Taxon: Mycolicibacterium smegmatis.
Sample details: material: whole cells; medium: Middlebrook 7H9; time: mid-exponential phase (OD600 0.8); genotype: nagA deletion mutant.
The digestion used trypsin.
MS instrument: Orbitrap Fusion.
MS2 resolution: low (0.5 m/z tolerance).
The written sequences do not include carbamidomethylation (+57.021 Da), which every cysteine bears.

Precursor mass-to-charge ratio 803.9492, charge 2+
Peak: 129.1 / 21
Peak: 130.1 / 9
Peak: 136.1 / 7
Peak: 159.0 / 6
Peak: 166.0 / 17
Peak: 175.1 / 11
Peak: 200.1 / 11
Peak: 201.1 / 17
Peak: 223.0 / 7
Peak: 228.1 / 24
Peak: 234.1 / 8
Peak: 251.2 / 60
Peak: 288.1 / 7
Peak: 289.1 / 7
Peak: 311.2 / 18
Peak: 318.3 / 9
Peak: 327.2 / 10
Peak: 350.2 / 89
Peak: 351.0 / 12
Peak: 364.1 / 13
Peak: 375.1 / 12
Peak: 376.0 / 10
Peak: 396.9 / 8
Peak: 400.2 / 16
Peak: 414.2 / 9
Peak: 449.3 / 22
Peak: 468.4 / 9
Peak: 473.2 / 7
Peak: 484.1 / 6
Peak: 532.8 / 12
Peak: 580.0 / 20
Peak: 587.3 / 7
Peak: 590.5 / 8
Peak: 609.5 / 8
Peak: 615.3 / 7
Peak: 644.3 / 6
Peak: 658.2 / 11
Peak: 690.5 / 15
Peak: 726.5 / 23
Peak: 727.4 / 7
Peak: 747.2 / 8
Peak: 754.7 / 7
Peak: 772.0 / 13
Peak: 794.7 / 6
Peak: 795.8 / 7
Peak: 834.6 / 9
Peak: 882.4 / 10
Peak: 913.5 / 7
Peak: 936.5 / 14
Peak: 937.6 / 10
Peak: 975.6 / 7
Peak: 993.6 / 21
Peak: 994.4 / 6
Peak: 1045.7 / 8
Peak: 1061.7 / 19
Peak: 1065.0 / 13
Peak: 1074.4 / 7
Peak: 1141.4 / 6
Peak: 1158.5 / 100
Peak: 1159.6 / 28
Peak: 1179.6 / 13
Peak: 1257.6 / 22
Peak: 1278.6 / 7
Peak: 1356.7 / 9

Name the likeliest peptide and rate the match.
NLTVDAGPLPTKPGAR
Posterior probability: 0.99

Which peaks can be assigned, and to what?
* 175.1 = y1
* 200.1 = a2
* 228.1 = b2
* 311.2 = b3-H2O
* 400.2 = y4
* 532.8 = y11²⁺
* 590.5 = y12²⁺
* 690.5 = y14²⁺
* 726.5 = y7
* 727.4 = y7 13C
* 747.2 = y15²⁺
* 936.5 = y9
* 937.6 = y9 13C
* 975.6 = y10-H2O
* 993.6 = y10
* 1061.7 = b11-H2O
* 1179.6 = y12
* 1278.6 = y13

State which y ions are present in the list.
y1, y4, y7, y9, y10, y11, y12, y13, y14 and y15.

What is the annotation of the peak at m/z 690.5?
Peak at m/z 690.5, assigned y14²⁺: the last 14 residues (TVDAGPLPTKPGAR), charge 2+.

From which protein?
MOSC domain protein (MSMEI_3332, I7FE72), residues 91 to 106 (not unique: other genes encoding it, 1).

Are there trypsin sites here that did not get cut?
Missed sites: 0.